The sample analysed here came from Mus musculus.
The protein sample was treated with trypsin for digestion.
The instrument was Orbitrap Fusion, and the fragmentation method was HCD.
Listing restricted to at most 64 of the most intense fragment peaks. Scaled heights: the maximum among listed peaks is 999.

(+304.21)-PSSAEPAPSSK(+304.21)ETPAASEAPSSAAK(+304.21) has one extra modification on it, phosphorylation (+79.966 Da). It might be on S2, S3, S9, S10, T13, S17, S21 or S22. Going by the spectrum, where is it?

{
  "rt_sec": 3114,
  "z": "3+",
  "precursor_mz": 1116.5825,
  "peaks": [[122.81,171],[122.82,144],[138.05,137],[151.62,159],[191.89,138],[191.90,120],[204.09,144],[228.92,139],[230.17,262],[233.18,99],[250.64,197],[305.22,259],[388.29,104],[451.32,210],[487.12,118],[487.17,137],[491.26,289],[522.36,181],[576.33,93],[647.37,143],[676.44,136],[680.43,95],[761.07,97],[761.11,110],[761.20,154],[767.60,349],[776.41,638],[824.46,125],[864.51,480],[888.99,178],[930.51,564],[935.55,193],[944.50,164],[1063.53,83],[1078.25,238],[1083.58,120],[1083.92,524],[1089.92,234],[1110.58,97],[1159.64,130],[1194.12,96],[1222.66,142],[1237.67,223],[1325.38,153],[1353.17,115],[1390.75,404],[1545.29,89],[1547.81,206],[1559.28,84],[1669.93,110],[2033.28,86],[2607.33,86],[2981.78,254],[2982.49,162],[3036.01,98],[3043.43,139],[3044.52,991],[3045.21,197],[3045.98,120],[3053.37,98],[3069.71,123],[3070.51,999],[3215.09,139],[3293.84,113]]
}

Agreement with b11++ at 824.46 and b12++ at 888.99 is found for T13 but not for S10. The observation of b11++ at 824.46 and b12++ at 888.99 is consistent with T13 and inconsistent with S9. Localization to T13 is in line with b15++ at 1063.53, y10 at 1222.66 and y12 at 1390.75; localization to S17 is not. The site is T13, that is, (+304.21)-PSSAEPAPSSK(+304.21)ET(+79.97)PAASEAPSSAAK(+304.21).

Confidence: almost certain, 99%
Peak identities: y1 (451.32), y2 (522.36), y4 (680.43), y6 (864.51), y7 (935.55), y10 (1222.66), y12 (1390.75), y16++ (1110.58), b3 (576.33), b4 (647.37), b5 (776.41), b7 (944.50), b11++ (824.46), b12++ (888.99), b15++ (1063.53), y18-NH3++ (1194.12), y20-H3PO4++ (1237.67), b13-H3PO4++ (930.51), precursor-H3PO4+++ (1083.92), intact tag (305.22)